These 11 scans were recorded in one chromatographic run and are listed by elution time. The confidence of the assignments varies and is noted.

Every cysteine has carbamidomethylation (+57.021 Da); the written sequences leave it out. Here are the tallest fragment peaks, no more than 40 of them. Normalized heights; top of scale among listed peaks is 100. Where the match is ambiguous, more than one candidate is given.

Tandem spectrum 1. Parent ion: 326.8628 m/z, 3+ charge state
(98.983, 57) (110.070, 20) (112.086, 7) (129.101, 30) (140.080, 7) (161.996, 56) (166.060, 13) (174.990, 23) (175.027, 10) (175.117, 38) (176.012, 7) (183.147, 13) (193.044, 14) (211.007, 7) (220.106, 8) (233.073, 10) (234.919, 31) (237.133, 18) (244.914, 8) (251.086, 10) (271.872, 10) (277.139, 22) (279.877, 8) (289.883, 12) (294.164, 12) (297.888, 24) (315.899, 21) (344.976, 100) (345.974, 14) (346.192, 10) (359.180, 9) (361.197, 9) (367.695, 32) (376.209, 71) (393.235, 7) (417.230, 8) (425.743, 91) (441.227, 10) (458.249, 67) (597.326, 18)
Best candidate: KVHRPWR
Probability correct: 99%
What each peak is:
m/z 110.070: imm(H)
m/z 112.086: imm(R-NH3)
m/z 175.117: y1
m/z 361.197: y2
m/z 367.695: y5-NH3²⁺
m/z 376.209: y5²⁺
m/z 393.235: int(VHR)
m/z 417.230: y6-NH3²⁺
m/z 425.743: y6²⁺
m/z 441.227: y3-NH3
m/z 458.249: y3
m/z 597.326: y4-NH3

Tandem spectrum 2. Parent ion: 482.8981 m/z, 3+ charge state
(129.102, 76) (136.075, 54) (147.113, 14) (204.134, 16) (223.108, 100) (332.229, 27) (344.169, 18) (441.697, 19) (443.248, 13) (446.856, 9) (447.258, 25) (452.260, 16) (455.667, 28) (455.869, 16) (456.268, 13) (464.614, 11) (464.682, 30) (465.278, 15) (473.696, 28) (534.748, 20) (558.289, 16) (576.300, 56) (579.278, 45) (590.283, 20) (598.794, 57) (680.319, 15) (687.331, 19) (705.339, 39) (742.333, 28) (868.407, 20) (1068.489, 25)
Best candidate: SYKAEYEEDKGK
Probability correct: 99%
What each peak is:
m/z 129.102: y1-H2O
m/z 136.075: imm(Y)
m/z 147.113: y1
m/z 204.134: y2
m/z 223.108: a2
m/z 332.229: y3
m/z 344.169: y6-H2O²⁺
m/z 447.258: y4
m/z 534.748: y9²⁺
m/z 558.289: y5-H2O
m/z 576.300: y5
m/z 579.278: b5
m/z 590.283: y10-NH3²⁺
m/z 598.794: y10²⁺
m/z 680.319: y11²⁺
m/z 687.331: y6-H2O
m/z 705.339: y6
m/z 742.333: b6
m/z 868.407: y7
m/z 1068.489: y9

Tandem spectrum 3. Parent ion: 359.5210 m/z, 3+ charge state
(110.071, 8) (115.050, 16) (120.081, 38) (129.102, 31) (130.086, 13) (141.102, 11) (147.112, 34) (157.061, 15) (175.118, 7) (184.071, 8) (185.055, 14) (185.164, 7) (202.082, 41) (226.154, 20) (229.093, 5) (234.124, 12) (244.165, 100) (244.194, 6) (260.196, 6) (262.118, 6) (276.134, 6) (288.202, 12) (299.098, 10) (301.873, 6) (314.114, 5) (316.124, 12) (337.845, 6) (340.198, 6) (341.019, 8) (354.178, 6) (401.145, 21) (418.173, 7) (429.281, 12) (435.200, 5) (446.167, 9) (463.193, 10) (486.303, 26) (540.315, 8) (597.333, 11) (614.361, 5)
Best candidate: SNNFQK[GG]PK
Probability correct: 99%
What each peak is:
m/z 120.081: imm(F)
m/z 129.102: y1-H2O
m/z 130.086: y1-NH3
m/z 147.112: y1
m/z 184.071: b2-H2O
m/z 185.055: b2-NH3
m/z 202.082: b2
m/z 226.154: y2-H2O
m/z 229.093: int(NN)
m/z 234.124: int(NF-CO)
m/z 244.165: y2
m/z 262.118: int(NF)
m/z 276.134: int(FQ)
m/z 299.098: b3-NH3
m/z 316.124: b3
m/z 340.198: int(K[GG]P)
m/z 435.200: a4
m/z 446.167: b4-NH3
m/z 463.193: b4
m/z 486.303: y3
m/z 597.333: y4-NH3
m/z 614.361: y4

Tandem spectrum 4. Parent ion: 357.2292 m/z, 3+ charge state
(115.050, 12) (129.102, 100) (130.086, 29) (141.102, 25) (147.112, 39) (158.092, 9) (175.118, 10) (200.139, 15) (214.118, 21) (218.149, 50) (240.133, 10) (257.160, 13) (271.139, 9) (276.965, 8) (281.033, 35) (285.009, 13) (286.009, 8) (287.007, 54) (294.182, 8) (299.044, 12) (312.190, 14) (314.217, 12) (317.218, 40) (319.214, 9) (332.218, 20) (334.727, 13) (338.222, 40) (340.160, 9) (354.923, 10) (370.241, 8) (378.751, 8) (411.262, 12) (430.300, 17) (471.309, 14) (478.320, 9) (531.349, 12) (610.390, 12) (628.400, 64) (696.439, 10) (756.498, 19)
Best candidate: AK[GG]KPTLVAK
Probability correct: 98%
What each peak is:
m/z 129.102: y1-H2O
m/z 130.086: y1-NH3
m/z 147.112: y1
m/z 200.139: y2-H2O
m/z 218.149: y2
m/z 294.182: int(PTL-H2O)
m/z 312.190: int(PTL)
m/z 317.218: y3
m/z 370.241: y7-NH3²⁺
m/z 378.751: y7²⁺
m/z 411.262: int(PTLV)
m/z 430.300: y4
m/z 531.349: y5
m/z 610.390: y6-H2O
m/z 628.400: y6
m/z 756.498: y7

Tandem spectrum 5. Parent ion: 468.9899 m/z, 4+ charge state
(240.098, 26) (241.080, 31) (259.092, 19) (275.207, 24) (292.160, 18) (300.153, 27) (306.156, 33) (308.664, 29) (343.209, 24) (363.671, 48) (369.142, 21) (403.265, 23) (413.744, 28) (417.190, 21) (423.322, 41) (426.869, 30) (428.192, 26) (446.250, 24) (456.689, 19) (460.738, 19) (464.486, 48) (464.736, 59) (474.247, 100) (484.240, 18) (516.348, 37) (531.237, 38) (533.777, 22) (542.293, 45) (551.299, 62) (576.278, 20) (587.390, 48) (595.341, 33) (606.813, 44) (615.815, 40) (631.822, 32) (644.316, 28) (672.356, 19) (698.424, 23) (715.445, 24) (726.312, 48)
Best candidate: RVSMHDEGKTHSITFK
Probability correct: 90%
What each peak is:
m/z 306.156: b5²⁺
m/z 343.209: b3
m/z 363.671: b6²⁺
m/z 426.869: b11³⁺
m/z 428.192: b7²⁺
m/z 446.250: a4
m/z 464.486: precursor-H2O⁴⁺
m/z 464.736: precursor-NH3⁴⁺
m/z 474.247: b4
m/z 576.278: b15³⁺
m/z 595.341: y5
m/z 631.822: y11²⁺

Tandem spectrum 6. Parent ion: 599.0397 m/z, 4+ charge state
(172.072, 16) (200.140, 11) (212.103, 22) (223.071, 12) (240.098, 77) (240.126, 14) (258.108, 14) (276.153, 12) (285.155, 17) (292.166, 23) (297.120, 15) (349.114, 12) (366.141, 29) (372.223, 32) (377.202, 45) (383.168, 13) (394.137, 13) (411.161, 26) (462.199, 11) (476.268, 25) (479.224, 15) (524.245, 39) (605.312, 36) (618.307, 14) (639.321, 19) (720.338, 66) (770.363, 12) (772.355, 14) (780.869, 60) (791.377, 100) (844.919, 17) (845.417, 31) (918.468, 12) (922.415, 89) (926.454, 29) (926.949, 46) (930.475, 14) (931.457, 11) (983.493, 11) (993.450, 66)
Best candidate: EQGNIYKPNNK[GG]AMADEVTEK
Probability correct: 80%
Not ruled out: EQGNIYK[GG]PNNKAMADEVTEK (confidence 15%)
The site of the modification is ambiguous.
What each peak is (first sequence):
m/z 172.072: int(GN)
m/z 212.103: int(PN)
m/z 240.098: b2-H2O
m/z 258.108: b2
m/z 276.153: y2
m/z 285.155: int(GNI)
m/z 292.166: int(YK)
m/z 297.120: b3-H2O
m/z 377.202: y3
m/z 411.161: b4-H2O
m/z 476.268: y4
m/z 524.245: b5-H2O
m/z 605.312: y5
m/z 618.307: y10²⁺
m/z 639.321: int(PNNK[GG]A)
m/z 720.338: y6
m/z 770.363: int(PNNK[GG]AM)
m/z 772.355: y13-NH3²⁺
m/z 780.869: y13²⁺
m/z 791.377: y7
m/z 844.919: y14²⁺
m/z 845.417: y14²⁺ 13C
m/z 922.415: y8
m/z 926.454: y15²⁺
m/z 926.949: y15²⁺ 13C
m/z 930.475: b8
m/z 993.450: y9

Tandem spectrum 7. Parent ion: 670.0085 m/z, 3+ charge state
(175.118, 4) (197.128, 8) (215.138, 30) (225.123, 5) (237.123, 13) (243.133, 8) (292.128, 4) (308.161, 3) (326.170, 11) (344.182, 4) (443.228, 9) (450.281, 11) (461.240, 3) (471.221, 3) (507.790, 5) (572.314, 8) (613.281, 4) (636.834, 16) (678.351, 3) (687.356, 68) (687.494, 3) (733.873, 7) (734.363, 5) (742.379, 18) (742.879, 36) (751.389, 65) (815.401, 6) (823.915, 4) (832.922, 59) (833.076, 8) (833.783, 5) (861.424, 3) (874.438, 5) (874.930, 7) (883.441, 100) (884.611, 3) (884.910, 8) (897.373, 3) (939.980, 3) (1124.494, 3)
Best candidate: ELTYQTEEDRK[GG]NVLR
Probability correct: 99%
What each peak is:
m/z 175.118: y1
m/z 215.138: a2
m/z 225.123: b2-H2O
m/z 243.133: b2
m/z 292.128: int(YQ)
m/z 326.170: b3-H2O
m/z 344.182: b3
m/z 450.281: y6²⁺
m/z 507.790: y7²⁺
m/z 572.314: y8²⁺
m/z 636.834: y9²⁺
m/z 678.351: y10-H2O²⁺
m/z 687.356: y10²⁺
m/z 742.379: y11-H2O²⁺
m/z 742.879: y11-NH3²⁺
m/z 751.389: y11²⁺
m/z 823.915: y12-H2O²⁺
m/z 832.922: y12²⁺
m/z 874.438: y13-H2O²⁺
m/z 874.930: y13-NH3²⁺
m/z 883.441: y13²⁺
m/z 939.980: y14²⁺

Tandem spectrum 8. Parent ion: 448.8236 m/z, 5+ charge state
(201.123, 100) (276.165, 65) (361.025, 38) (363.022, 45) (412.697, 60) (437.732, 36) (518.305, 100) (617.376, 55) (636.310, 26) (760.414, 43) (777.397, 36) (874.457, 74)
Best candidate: ADLGDWHKVNTEPCVK[GG]TR
Probability correct: 90%
What each peak is:
m/z 276.165: y2
m/z 437.732: y6²⁺
m/z 518.305: y3
m/z 617.376: y4
m/z 777.397: y5
m/z 874.457: y6

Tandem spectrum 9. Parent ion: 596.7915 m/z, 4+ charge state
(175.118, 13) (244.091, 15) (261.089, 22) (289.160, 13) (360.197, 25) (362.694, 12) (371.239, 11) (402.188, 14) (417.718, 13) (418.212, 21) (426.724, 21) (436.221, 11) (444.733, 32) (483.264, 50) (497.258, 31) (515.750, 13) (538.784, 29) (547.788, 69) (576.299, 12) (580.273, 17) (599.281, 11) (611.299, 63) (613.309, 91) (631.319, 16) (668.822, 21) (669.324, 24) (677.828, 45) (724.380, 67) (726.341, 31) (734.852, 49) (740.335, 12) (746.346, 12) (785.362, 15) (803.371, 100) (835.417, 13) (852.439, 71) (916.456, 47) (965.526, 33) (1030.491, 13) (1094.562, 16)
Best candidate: KK[GG]MEGDLNEMEIQLNHANR
Probability correct: 70%
Not ruled out: K[GG]KMEGDLNEMEIQLNHANR (confidence 25%)
The site of the modification is ambiguous.
What each peak is (first sequence):
m/z 175.118: y1
m/z 244.091: int(NE)
m/z 261.089: int(ME)
m/z 289.160: y2
m/z 360.197: y3
m/z 362.694: y6²⁺
m/z 371.239: b2
m/z 402.188: b6²⁺
m/z 418.212: y7-NH3²⁺
m/z 426.724: y7²⁺
m/z 483.264: y8²⁺
m/z 497.258: y4
m/z 515.750: b8²⁺
m/z 538.784: y9-H2O²⁺
m/z 547.788: y9²⁺
m/z 580.273: b9²⁺
m/z 611.299: y5
m/z 613.309: y10²⁺
m/z 631.319: b4
m/z 668.822: y11-H2O²⁺
m/z 669.324: y11-NH3²⁺
m/z 677.828: y11²⁺
m/z 724.380: y6
m/z 726.341: y12-NH3²⁺
m/z 734.852: y12²⁺
m/z 785.362: b6-H2O
m/z 803.371: b6
m/z 835.417: y7-NH3
m/z 852.439: y7
m/z 916.456: b7
m/z 965.526: y8
m/z 1030.491: b8
m/z 1094.562: y9

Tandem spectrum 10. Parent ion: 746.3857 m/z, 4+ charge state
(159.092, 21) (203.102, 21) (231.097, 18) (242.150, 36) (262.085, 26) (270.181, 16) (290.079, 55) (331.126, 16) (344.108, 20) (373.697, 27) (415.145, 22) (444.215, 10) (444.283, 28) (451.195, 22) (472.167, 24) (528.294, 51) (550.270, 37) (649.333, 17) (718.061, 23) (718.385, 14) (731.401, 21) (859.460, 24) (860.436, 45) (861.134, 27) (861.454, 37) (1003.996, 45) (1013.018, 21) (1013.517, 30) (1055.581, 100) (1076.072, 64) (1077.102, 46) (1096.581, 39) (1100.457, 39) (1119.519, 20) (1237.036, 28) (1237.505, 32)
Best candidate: CEISENVPGK[GG]WTKNGLPVQEGERLK
Probability correct: 35%
Not ruled out: CEISENVPGKWTK[GG]NGLPVQEGERLK (confidence 25%); something else (confidence 40%)
The site of the modification is ambiguous.
What each peak is (first sequence):
m/z 159.092: imm(W)
m/z 262.085: a2
m/z 290.079: b2
m/z 331.126: int(SEN)
m/z 528.294: y9²⁺
m/z 731.401: y6
m/z 859.460: y7
m/z 1003.996: b17-H2O²⁺
m/z 1055.581: y9

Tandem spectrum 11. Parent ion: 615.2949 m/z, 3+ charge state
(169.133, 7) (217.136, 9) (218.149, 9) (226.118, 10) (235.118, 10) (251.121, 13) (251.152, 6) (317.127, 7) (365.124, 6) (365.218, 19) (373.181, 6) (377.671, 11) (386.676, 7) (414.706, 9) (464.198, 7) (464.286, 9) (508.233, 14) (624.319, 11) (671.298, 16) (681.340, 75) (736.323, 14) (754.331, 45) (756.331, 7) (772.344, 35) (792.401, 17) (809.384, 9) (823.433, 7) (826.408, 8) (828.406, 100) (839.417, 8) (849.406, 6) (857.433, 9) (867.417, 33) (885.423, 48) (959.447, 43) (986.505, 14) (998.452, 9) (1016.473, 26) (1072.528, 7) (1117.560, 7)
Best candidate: HPCLYTLMFGCVFAK
Probability correct: 99%
What each peak is:
m/z 218.149: y2
m/z 235.118: b2
m/z 317.127: int(GCV)
m/z 365.218: y3
m/z 377.671: b6-H2O²⁺
m/z 386.676: b6²⁺
m/z 414.706: y7²⁺
m/z 464.198: int(FGCV)
m/z 464.286: y4
m/z 508.233: b4
m/z 624.319: y5
m/z 671.298: b5
m/z 681.340: y6
m/z 754.331: b6-H2O
m/z 772.344: b6
m/z 828.406: y7
m/z 857.433: a7
m/z 867.417: b7-H2O
m/z 885.423: b7
m/z 959.447: y8
m/z 998.452: b8-H2O
m/z 1016.473: b8
m/z 1072.528: y9

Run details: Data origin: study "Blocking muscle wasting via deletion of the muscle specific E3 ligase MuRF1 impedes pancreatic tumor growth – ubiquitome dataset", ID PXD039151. organism=Mus musculus. Sample conditions: material: tibialis anterior muscle (pooled); extract: diGly (K-ε-GG) ubiquitin remnant peptide enrichment. Proteins were digested with trypsin. Acquired on Orbitrap Fusion Lumos with HCD.